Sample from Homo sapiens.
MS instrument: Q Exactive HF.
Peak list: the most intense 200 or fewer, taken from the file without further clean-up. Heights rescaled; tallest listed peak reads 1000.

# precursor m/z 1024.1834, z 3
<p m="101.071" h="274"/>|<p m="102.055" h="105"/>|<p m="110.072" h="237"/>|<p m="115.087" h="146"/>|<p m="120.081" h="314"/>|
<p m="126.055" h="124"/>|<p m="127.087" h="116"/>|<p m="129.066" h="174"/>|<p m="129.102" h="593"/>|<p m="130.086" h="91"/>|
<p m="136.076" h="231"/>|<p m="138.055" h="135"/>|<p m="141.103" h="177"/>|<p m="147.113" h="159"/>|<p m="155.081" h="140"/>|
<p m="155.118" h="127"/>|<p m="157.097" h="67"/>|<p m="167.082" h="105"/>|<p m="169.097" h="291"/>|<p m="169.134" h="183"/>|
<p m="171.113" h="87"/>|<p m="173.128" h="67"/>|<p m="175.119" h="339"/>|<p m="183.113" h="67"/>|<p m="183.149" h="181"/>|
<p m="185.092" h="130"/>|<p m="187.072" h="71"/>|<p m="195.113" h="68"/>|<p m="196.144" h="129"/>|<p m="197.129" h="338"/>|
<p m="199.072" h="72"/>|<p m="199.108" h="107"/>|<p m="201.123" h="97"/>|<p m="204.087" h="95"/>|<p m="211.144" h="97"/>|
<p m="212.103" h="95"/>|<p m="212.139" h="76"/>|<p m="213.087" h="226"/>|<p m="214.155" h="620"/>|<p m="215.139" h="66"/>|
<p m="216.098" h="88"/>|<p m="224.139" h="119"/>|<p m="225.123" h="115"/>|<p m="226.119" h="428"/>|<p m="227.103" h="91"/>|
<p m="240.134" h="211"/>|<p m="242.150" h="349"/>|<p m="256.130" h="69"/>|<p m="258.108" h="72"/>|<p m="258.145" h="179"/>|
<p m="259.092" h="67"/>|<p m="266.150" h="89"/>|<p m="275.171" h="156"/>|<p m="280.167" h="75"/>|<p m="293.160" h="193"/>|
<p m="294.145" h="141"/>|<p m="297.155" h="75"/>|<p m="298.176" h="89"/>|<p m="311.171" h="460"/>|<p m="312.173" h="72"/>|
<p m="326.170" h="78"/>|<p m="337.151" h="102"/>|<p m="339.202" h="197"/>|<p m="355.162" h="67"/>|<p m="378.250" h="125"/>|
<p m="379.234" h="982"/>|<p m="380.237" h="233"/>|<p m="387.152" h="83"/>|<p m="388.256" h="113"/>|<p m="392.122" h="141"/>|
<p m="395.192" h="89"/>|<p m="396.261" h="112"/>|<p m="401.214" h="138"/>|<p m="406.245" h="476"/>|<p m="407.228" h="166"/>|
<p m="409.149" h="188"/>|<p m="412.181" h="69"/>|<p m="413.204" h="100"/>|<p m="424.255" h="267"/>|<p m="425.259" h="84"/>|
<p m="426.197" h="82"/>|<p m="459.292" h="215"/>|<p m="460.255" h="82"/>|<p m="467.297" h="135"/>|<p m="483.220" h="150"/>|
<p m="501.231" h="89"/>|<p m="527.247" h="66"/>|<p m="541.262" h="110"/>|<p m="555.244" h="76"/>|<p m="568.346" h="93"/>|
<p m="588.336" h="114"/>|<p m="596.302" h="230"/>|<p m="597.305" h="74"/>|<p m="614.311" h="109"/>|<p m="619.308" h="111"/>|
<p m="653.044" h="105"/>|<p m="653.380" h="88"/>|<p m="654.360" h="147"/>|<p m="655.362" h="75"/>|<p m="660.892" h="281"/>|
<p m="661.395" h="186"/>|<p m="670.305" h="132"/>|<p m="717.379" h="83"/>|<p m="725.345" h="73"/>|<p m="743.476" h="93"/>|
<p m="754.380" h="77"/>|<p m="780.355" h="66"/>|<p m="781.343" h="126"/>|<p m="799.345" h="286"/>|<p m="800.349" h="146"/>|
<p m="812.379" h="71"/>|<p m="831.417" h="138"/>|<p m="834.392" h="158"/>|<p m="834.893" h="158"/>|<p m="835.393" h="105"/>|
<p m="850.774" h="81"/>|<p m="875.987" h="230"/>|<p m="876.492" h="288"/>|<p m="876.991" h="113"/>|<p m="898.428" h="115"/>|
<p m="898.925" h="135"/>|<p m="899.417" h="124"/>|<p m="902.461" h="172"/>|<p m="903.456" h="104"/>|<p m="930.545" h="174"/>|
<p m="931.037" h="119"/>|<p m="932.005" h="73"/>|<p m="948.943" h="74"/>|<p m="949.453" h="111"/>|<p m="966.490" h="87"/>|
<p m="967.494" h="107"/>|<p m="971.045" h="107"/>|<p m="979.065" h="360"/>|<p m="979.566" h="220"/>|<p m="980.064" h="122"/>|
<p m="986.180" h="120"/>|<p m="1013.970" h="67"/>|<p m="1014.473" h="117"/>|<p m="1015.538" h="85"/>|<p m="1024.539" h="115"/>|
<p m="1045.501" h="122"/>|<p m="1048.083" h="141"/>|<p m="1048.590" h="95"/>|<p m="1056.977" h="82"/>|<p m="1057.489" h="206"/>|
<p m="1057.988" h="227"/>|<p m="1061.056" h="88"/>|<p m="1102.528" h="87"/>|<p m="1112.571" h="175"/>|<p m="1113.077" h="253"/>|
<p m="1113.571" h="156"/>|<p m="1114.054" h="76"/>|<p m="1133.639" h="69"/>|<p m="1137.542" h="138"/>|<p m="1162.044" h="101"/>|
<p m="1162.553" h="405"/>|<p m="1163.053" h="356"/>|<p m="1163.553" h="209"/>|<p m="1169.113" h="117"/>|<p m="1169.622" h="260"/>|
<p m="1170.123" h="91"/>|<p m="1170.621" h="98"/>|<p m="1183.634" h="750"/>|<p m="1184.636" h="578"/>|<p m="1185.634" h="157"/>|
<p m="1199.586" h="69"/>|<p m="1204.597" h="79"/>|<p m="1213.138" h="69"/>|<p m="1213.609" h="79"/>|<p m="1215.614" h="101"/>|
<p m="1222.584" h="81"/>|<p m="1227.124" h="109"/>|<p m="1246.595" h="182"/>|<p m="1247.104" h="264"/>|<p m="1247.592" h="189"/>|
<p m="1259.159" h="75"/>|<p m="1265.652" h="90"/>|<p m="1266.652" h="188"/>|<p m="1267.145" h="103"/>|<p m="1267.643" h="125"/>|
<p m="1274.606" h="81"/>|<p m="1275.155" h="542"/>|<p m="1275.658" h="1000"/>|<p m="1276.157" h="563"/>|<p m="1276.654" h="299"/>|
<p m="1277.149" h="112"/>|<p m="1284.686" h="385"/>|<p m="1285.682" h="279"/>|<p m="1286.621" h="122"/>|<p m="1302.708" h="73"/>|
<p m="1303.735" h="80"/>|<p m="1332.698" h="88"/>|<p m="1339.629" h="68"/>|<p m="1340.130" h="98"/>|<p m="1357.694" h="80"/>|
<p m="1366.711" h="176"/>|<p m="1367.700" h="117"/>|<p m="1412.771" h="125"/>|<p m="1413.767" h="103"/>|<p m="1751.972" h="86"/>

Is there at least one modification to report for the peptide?
Reportable modification: yes; phosphorylation on S3.

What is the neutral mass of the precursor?
The calculation (m/z − 1.00728) × 3 returns 3069.528 Da.

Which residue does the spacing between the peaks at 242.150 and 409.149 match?
For a gap of 166.999, the match is serine (S) with phosphorylation, with residue mass 166.998.

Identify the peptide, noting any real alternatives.
#1 QIS(ph)LPDLSQEEPQLKTPALANEEALQK - 0.99

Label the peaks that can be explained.
y1 = 147.113, y2 = 275.171, y3 = 388.256, y4 = 459.292, y5 = 588.336, y6 = 717.379, y7 = 831.417, y8 = 902.461, y9 = 1015.538, y11 = 1183.634, y12 = 1284.686, y13 = 1412.771, y16^2 = 875.987, y20^2 = 1112.571, y21^2 = 1169.113, y23^2 = 1275.155, b2 = 242.150, b3 = 409.149, y1-H2O = 129.102, y1-NH3 = 130.086, y2-NH3 = 258.145, y12-H2O = 1266.652, y17-NH3^2 = 932.005, b2-H2O = 224.139, b2-NH3 = 225.123, b3-H3PO4 = 311.171, b3-NH3 = 392.122, b4-H3PO4 = 424.255, b11-H3PO4 = 1222.584, a1 = 101.071, a2 = 214.155, internal-LPD = 326.170, internal-EPQ-H2O = 337.151, internal-PQL = 339.202, internal-EPQ = 355.162, internal-QEE = 387.152, internal-PDLS = 413.204, internal-PQLK = 467.297, internal-PDLSQ = 541.262, internal-PQLKT = 568.346, internal-PALANE = 596.302, internal-PDLSQE = 670.305, immonium E = 102.055, b3-H3PO4 isotope = 312.173, b4-H3PO4 isotope = 425.259, internal-PALANE isotope = 597.305, y16^2 isotope = 876.492, y16^2 2nd isotope = 876.991, y8 isotope = 903.456, y20^2 isotope = 1113.077, y20^2 2nd isotope = 1113.571, y21^2 isotope = 1169.622, y21^2 2nd isotope = 1170.123, y21^2 3rd isotope = 1170.621, y11 isotope = 1184.636, y11 2nd isotope = 1185.634, y12-H2O isotope = 1267.643, y23^2 isotope = 1275.658, y23^2 2nd isotope = 1276.157, y23^2 3rd isotope = 1276.654, y12 isotope = 1285.682, y13 isotope = 1413.767

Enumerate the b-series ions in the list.
b2 and b3.

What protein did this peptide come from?
Mitochondrial fission regulator 1 (MTFR1, Q15390), residues 117 to 143.

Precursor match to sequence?
That is an error of +0.4 ppm, since the calculated m/z is 1024.1830.

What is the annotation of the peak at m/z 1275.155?
m/z: 1275.155 | Ion: y23^2 | Description: the last 23 residues (PDLSQEEPQLKTPALANEEALQK), charge 2+